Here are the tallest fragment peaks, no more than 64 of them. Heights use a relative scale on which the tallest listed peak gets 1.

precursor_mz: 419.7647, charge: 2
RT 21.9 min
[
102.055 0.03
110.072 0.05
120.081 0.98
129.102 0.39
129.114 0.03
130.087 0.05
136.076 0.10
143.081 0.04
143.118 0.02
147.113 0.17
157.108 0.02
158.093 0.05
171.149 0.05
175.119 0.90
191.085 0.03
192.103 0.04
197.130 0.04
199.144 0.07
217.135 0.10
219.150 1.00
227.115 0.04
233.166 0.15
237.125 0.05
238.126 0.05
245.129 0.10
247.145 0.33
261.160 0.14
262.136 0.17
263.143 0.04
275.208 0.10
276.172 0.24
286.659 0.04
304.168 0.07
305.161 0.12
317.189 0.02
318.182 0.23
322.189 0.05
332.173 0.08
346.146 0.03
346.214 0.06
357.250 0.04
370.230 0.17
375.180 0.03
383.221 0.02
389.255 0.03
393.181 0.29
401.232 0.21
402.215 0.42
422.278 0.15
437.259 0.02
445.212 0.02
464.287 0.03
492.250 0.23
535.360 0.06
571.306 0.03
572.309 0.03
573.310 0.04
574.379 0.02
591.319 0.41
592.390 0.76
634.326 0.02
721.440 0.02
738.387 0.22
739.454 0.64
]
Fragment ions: 147.113 -> y1 +K, 275.208 -> y2 +K, 422.278 -> y3 +F, 535.360 -> y4 +I, 592.390 -> y5 +G, 739.454 -> y6 +F, 370.230 -> y6(2+), 247.145 -> b2 +VF, 304.168 -> b3 +G, 129.102 -> y1-H2O, 130.087 -> y1-NH3, 219.150 -> a2, 276.172 -> a3, 233.166 -> internal-IF-CO, 261.160 -> internal-IF, 318.182 -> internal-FGI, 389.255 -> internal-IFK, 120.081 -> imm. F
Potential peptides:
1) VFGIFKK: very strong
Modified residues: none; Formula: C43H67N9O8; Calculated mass: 837.5113 Da; Precursor mass error: +4.3 ppm; Matched intensity: 56%; Bonds covered: 6 of 6; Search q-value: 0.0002; Species: Methanococcus maripaludis

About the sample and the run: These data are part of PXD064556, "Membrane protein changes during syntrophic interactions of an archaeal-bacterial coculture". Species in the dataset: Nitratidesulfovibrio vulgaris str. Hildenborough and Methanococcus maripaludis S2. The sample: treatment: monoculture; material: whole cells; medium: CCMA medium, anaerobic, 37 °C; time: stationary phase. The protease used was trypsin. Instrument = Orbitrap Exploris 480; fragmentation = HCD.